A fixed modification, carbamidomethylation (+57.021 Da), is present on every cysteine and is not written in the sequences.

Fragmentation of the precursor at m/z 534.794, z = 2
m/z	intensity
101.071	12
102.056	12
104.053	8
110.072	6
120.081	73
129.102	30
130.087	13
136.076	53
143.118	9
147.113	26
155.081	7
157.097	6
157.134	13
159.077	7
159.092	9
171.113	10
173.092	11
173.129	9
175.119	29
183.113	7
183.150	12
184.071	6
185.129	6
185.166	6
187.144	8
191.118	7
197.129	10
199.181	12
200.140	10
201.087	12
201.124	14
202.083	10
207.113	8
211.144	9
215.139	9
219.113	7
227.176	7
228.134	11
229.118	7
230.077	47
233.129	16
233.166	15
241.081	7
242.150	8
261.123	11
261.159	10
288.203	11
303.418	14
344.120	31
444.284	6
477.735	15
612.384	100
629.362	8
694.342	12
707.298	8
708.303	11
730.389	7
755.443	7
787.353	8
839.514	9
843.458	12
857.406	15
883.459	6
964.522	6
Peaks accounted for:
m/z 175.119: y1
m/z 288.203: y2
m/z 612.384: y5
m/z 839.514: y7
m/z 230.077: b2
m/z 344.120: b3
m/z 202.083: a2
Interpretation: NDNIPLNLR (98%)
PTMs: none | Bonds covered: 5 of 8 | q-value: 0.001 | Protein match: Fibrinogen beta chain (Fgb, Q8K0E8) | Specificity: one end was not made by the enzyme | Order not shown by the fragments: N1-D2, P5-N7

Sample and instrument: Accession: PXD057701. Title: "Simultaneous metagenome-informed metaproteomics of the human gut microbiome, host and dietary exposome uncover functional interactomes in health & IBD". The study covers Homo sapiens and Mus musculus. Peptides were produced with trypsin as the protease. How were the ions fragmented? By HCD.